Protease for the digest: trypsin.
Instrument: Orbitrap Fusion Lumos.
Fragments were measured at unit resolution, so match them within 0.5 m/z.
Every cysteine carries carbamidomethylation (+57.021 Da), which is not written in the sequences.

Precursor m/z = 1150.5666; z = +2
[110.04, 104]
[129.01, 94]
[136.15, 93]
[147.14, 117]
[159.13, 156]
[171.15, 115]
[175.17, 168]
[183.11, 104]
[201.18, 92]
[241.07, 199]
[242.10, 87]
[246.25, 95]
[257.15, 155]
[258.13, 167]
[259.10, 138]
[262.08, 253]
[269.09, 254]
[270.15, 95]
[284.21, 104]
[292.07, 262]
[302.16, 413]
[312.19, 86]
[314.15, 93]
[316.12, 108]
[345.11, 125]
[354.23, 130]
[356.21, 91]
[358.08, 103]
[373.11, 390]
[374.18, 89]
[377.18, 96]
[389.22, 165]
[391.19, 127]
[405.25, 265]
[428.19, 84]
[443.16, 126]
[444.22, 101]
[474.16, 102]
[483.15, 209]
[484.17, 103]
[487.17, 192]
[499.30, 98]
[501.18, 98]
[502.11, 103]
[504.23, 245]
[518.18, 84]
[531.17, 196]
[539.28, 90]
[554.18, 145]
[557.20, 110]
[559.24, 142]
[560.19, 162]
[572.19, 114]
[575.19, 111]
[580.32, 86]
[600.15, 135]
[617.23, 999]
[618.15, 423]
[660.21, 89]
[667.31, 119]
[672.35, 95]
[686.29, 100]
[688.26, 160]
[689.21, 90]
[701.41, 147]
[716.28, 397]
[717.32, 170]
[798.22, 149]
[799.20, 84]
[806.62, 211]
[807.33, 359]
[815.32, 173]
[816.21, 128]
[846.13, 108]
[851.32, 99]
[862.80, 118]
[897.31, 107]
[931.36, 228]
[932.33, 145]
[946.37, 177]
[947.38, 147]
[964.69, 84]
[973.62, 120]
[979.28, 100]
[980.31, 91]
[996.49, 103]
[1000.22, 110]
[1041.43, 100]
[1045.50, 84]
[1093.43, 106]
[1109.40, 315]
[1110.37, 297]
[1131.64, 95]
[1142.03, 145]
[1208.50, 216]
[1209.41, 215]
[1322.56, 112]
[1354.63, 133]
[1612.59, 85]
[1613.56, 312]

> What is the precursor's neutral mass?
Multiplying (m/z − 1.00728) by 2 gives a neutral mass of 2299.119 Da.

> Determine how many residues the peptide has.
It contains 20 residues.

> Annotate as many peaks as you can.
{"y1 +R": 175.17, "y2 +S": 262.08, "y3 +E": 391.19, "y5 +PE": 617.23, "y6 +V": 716.28, "y7 +V": 815.32, "y8 +M": 946.37, "y9 +Y": 1109.40, "y10 +V": 1208.50, "y14++": 807.33, "b2 +GI": 171.15, "b3 +M": 302.16, "b4 +A": 373.11, "b5 +W": 559.24, "b6 +E": 688.26, "b9 +PGH": 979.28, "b12 +LVY": 1354.63, "y4-H2O": 502.11, "y5-NH3": 600.15, "a4": 345.11, "a5": 531.17, "a6": 660.21, "immonium H": 110.04, "immonium Y": 136.15, "immonium W": 159.13, "b4 isotope": 374.18, "y5 isotope": 618.15, "b6 isotope": 689.21, "y6 isotope": 717.32}

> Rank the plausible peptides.
  GIMAWEPGHLVYMVVPEESR (0.99)

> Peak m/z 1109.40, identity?
The signal at m/z 1109.40 is annotated y9: the last 9 residues (YMVVPEESR), charge 1+.

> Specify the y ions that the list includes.
y1, y2, y3, y5, y6, y7, y8, y9, y10 and y14.